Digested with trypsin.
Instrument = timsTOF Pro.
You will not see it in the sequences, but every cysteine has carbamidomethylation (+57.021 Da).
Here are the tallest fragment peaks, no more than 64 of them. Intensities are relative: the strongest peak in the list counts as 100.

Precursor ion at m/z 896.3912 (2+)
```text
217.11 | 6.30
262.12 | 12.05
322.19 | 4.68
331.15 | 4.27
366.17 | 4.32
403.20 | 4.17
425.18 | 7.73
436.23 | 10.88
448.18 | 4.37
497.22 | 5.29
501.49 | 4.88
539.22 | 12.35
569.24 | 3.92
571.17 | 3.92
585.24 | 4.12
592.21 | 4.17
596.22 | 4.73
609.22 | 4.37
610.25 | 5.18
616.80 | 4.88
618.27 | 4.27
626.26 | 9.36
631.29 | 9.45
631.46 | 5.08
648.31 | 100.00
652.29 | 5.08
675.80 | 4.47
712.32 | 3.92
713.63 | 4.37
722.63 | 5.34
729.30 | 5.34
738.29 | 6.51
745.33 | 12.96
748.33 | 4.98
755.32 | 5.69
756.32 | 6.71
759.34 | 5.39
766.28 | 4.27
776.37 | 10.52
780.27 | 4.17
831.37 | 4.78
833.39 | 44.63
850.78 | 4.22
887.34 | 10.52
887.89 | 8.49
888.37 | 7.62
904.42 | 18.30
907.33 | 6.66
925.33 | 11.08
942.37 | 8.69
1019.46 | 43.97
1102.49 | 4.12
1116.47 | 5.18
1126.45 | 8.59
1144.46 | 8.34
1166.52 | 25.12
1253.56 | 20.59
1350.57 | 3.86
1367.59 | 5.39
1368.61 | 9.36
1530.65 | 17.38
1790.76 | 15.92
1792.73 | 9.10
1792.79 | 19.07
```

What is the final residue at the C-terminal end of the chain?
Arginine, R.

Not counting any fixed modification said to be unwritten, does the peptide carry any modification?
No modifications to list.

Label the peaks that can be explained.
m/z 322.19: y2
m/z 436.23: y3
m/z 648.31: y5
m/z 776.37: y6
m/z 833.39: y7
m/z 904.42: y8
m/z 1019.46: y9
m/z 1166.52: y10
m/z 1253.56: y11
m/z 1367.59: y12
m/z 1530.65: y13
m/z 262.12: b2
m/z 425.18: b3
m/z 539.22: b4
m/z 626.26: b5
m/z 888.37: b7
m/z 1144.46: b10
m/z 631.29: y5-NH3
m/z 759.34: y6-NH3
m/z 618.27: y11-H2O++
m/z 1350.57: y12-NH3
m/z 675.80: y12-NH3++
m/z 609.22: b5-NH3
m/z 755.32: b6-H2O
m/z 942.37: b8-NH3
m/z 1126.45: b10-H2O
m/z 1116.47: a10
m/z 887.89: precursor-NH3++

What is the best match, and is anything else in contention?
FNYNSFDAGQPDNFR 99%

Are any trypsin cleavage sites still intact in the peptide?
No, none.

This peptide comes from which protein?
Ladderlectin-like (LOC116046619, A0A8D0D3J2, Sander lucioperca), residues 108 to 122.